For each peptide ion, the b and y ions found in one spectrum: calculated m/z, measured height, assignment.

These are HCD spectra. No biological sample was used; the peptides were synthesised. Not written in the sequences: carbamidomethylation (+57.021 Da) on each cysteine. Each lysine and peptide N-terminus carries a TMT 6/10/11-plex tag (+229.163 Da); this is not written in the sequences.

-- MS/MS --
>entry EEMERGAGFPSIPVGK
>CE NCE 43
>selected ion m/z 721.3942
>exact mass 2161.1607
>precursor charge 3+
315.213,"70" "y4^2"
359.213,"210" "b1"
376.276,"310" "y1"
433.297,"1000" "y2"
452.723,"70" "b5^2"
481.234,"30" "b6^2"
488.255,"210" "b2"
516.753,"10" "b7^2"
532.366,"410" "y3"
545.263,"100" "b8^2"
618.798,"120" "b9^2"
619.296,"210" "b3"
629.418,"990" "y4"
667.324,"130" "b10^2"
707.922,"10" "y12^2"
710.840,"180" "b11^2"
742.502,"30" "y5"
748.339,"120" "b4"
767.382,"30" "b12^2"
829.534,"30" "y6"
902.485,"10" "y15^2"
904.440,"30" "b5"
926.587,"40" "y7"
1089.520,"30" "b8"
1236.588,"40" "b9"
1333.641,"20" "b10"
1420.673,"20" "b11"

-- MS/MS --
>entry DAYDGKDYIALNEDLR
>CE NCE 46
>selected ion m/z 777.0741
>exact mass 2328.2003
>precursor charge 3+
175.119,"470" "y1"
288.203,"1000" "y2"
345.197,"340" "b1"
403.230,"40" "y3"
416.234,"160" "b2"
554.806,"20" "b6^2"
579.298,"70" "b3"
612.319,"310" "b7^2"
646.315,"20" "y5"
693.851,"100" "b8^2"
694.325,"220" "b4"
750.393,"40" "b9^2"
751.346,"30" "b5"
759.400,"20" "y6"
785.911,"30" "b10^2"
830.437,"30" "y7"
943.521,"20" "y8"
1106.584,"60" "y9"

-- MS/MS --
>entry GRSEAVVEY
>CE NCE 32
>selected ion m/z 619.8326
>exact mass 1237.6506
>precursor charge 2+
182.081,"120" "y1"
311.124,"30" "y2"
330.187,"90" "b4^2"
365.706,"110" "b5^2"
410.192,"20" "y3"
415.240,"370" "b6^2"
443.293,"10" "b2"
464.774,"440" "b7^2"
529.296,"1000" "b8^2"
659.367,"30" "b4"
730.405,"60" "b5"
829.473,"220" "b6"
928.541,"150" "b7"
1057.584,"90" "b8"

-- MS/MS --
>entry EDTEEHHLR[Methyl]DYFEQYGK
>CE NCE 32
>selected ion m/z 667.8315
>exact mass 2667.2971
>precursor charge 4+
217.152,"10" "y2^2"
298.684,"110" "y3^2"
359.213,"20" "b1"
362.713,"20" "y4^2"
376.276,"130" "y1"
433.297,"1000" "y2"
474.240,"100" "b2"
485.719,"100" "b6^2"
502.578,"160" "b10^3"
554.249,"70" "b7^2"
556.932,"120" "b11^3"
566.965,"20" "y11^3"
575.287,"20" "b3"
596.361,"660" "y3"
605.955,"160" "b12^3"
610.791,"30" "b8^2"
612.651,"40" "y12^3"
648.969,"590" "b13^3"
655.665,"20" "y13^3"
691.655,"690" "b14^3"
695.849,"20" "b9^2"
704.330,"130" "b4"
724.419,"130" "y4"
724.872,"30" "y9^2"
732.362,"20" "y15^3"
746.010,"60" "b15^3"
753.363,"100" "b10^2"
765.017,"10" "b16^3"
781.414,"90" "y10^2"
833.373,"160" "b5"
834.894,"100" "b11^2"
849.944,"130" "y11^2"
853.462,"50" "y5"
908.429,"150" "b12^2"
918.473,"20" "y12^2"
970.432,"70" "b6"
972.950,"360" "b13^2"
1000.530,"20" "y6"
1036.979,"240" "b14^2"

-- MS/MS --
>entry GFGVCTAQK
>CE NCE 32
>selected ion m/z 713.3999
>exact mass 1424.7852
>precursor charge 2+
287.192,"520" "b1"
376.276,"1000" "y1"
434.260,"510" "b2"
491.282,"540" "b3"
504.334,"550" "y2"
575.371,"410" "y3"
590.350,"620" "b4"
676.419,"380" "y4"
750.381,"370" "b5"
836.450,"670" "y5"
851.428,"310" "b6"
922.465,"310" "b7"
935.518,"160" "y6"
992.540,"670" "y7"
1050.524,"330" "b8"
1139.608,"360" "y8"

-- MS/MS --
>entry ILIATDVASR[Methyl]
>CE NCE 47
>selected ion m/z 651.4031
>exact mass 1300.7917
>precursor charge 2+
189.135,"810" "y1"
276.167,"70" "y2"
343.254,"1000" "b1"
347.204,"110" "y3"
446.272,"850" "y4"
456.338,"840" "b2"
561.299,"70" "y5"
569.422,"460" "b3"
640.460,"220" "b4"
662.347,"40" "y6"
733.384,"120" "y7"
741.507,"40" "b5"
846.468,"100" "y8"
856.534,"430" "b6"
955.603,"40" "b7"
959.552,"130" "y9"
1026.640,"10" "b8"